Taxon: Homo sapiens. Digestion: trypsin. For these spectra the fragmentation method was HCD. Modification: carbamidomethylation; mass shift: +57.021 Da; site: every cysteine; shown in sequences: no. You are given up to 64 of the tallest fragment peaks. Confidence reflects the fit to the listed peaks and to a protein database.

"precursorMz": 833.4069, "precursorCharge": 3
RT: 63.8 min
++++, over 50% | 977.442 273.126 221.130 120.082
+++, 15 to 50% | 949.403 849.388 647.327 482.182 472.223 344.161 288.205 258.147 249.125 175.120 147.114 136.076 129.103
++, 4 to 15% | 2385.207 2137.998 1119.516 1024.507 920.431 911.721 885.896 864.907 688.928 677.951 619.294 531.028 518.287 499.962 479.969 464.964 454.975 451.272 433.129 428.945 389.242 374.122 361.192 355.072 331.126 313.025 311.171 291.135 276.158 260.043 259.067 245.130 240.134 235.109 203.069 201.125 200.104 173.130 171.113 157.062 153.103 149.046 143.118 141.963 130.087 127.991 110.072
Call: [+42.0106]-TFAQFSQDIGLASLGASDEEIEK
Reliability: very likely
Formula: C109H168N26O41
Monoisotopic mass: 2497.1860 Da
Mass error: +5.1 ppm
Backbone bonds with an ion: 9 of 22
Protein: Tyrosine 3-monooxygenase (TH, P07101)
Protein positions: 374-396
Species: Homo sapiens
Identified fragments: y1 147.11, y2 276.16, y3 389.24, y4 518.29, y5 647.33, y7 849.39, y8 920.43, y9 977.44, b2 291.14, y1-H2O 129.10, y1-NH3 130.09, y2-H2O 258.15, b2-H2O 273.13, b3-H2O 344.16, b4-H2O 472.22, b5-H2O 619.29, b8-H2O 949.40, b10-H2O 1119.52, IG-CO internal 143.12, IG internal 171.11, SL-CO internal 173.13, AQ internal 200.10, SL internal 201.13, SD internal 203.07, FS internal 235.11, SQD internal 331.13, DEE internal 374.12, Imm-F 120.08